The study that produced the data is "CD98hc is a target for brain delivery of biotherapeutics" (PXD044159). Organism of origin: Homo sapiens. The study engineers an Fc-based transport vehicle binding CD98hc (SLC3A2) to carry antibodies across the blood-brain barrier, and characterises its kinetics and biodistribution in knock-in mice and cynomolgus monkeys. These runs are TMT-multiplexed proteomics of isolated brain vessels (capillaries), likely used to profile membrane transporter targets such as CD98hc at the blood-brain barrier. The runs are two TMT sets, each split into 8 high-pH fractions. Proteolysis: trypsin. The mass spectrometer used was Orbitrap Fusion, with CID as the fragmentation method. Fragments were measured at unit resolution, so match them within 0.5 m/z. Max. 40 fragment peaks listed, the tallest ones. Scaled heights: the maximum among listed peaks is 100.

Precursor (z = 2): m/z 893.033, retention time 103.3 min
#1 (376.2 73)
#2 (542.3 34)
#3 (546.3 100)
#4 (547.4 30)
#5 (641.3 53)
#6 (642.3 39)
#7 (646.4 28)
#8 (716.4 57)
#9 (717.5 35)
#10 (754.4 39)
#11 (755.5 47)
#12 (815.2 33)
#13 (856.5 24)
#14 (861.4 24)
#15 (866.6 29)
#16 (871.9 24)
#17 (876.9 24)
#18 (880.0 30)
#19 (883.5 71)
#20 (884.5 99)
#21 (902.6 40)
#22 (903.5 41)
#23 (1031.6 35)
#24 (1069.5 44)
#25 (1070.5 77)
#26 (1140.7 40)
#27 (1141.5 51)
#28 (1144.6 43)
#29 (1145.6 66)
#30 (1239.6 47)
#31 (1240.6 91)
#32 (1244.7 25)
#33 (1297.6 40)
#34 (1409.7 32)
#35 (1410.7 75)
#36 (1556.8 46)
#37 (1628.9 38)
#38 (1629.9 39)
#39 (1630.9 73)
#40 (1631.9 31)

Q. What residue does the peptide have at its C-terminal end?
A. K = lysine.

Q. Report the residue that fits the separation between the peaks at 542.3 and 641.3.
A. Observed 99.0, residue mass 99.1, matched to valine (V).

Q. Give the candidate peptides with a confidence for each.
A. (tmt)-PSQVLEGEAVGIK(tmt)
ID confidence: very high, 99%

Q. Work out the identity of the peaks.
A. 376.2 [y1] | 542.3 [b3] | 546.3 [y3] | 547.4 [y3 isotope] | 641.3 [b4] | 716.4 [y5] | 754.4 [b5] | 866.6 [b6-NH3] | 883.5 [b6] | 902.6 [y7] | 1031.6 [y8] | 1069.5 [b8] | 1140.7 [b9] | 1144.6 [y9] | 1239.6 [b10] | 1409.7 [b12]

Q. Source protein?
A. Integrin alpha-7 (ITGA7, Q13683), residues 469 to 481.

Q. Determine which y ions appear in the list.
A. y1, y3, y5, y7, y8 and y9.